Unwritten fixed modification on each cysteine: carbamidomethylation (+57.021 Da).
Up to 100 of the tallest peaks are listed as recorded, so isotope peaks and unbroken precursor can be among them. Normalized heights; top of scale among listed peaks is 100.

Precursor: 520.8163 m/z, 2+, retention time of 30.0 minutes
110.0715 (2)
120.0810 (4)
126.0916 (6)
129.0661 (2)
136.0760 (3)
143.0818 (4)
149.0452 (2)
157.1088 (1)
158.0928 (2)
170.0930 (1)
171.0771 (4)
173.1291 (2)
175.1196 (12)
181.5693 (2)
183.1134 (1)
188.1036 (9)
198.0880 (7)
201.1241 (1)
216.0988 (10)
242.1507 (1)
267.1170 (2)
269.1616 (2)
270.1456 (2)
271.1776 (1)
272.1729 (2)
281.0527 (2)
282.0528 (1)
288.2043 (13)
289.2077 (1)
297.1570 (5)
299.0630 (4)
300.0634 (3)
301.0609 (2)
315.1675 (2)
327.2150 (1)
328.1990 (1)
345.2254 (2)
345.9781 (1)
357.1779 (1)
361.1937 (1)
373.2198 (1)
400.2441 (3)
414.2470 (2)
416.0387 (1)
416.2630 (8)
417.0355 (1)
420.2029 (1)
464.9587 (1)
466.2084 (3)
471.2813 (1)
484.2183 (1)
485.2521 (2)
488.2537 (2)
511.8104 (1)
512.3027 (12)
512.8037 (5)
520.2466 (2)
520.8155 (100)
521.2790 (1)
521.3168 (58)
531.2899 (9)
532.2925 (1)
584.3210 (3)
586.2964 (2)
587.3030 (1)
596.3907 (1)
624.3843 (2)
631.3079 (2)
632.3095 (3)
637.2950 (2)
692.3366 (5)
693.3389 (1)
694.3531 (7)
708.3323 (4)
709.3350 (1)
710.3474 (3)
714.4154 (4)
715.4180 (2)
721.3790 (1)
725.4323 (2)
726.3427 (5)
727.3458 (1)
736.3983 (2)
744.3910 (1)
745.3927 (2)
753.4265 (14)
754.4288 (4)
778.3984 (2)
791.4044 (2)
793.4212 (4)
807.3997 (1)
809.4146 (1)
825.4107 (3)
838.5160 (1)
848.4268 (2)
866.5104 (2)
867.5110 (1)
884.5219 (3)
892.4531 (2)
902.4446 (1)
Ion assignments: 126.0916 = K(ac)-NH3 immonium; 157.1088 = y1-H2O; 158.0928 = y1-NH3; 175.1196 = y1; 271.1776 = y2-NH3; 288.2043 = y2; 289.2077 = y2 isotope; 327.2150 = b2; 511.8104 = p-H2O++; 512.3027 = p-NH3++; 512.8037 = p-NH3++ isotope; 520.8155 = p++; 521.3168 = p++ isotope; 596.3907 = a5; 624.3843 = b5; 714.4154 = y6; 715.4180 = y6 isotope; 725.4323 = a6; 736.3983 = b6-NH3; 753.4265 = b6; 754.4288 = b6 isotope; 838.5160 = a7; 866.5104 = b7; 867.5110 = b7 isotope; 884.5219 = y7
Best match: RK(+42.01)PSIELR - 99%
Modified residues: acetylation on K2
Elemental formula: C45H81N15O13
Matched intensity: 57%
Cleavages seen: 5 of 7
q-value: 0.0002
Protein match: V-type proton ATPase subunit f (YPR170W-B, P0C5R9)
Residues: 78-85
Organism: Saccharomyces cerevisiae
Precursor neutral mass: 1039.618 Da
Order not fixed by the main ion series: P3-I5

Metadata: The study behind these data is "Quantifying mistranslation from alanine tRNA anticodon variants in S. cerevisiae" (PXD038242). Species sampled: Saccharomyces cerevisiae. Sample details: material: cells; medium: medium lacking leucine and uracil. Enzyme used for proteolysis: trypsin. Mass spectrometer Orbitrap Eclipse, fragmentation HCD.